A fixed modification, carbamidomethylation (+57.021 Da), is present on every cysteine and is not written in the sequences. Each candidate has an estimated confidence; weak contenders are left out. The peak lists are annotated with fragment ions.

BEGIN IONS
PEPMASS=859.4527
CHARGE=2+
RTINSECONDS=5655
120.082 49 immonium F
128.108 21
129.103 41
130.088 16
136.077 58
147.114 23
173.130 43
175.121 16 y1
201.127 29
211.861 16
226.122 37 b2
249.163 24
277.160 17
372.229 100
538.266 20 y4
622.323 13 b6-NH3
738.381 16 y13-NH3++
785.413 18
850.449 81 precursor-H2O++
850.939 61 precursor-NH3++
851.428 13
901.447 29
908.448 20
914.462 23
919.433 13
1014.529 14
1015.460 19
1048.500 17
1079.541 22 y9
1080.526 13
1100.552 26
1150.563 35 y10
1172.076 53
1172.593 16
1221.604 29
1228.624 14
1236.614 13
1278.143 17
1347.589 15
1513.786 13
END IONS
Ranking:
- QPTLQAAELIDSEFR (90%)
Modified residues: none
Formula: C75H120N20O26
Mass error: +13.1 ppm
Share of listed intensity explained: 31%
Bond coverage: 5 of 14
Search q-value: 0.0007

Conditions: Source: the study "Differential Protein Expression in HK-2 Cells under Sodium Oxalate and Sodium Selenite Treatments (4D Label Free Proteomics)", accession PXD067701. Sample source (organism): Homo sapiens. Sample details: strain: HK-2; material: cells; treatment: sodium oxalate. Proteins were digested with trypsin. The instrument was Q Exactive, and the fragmentation method was HCD.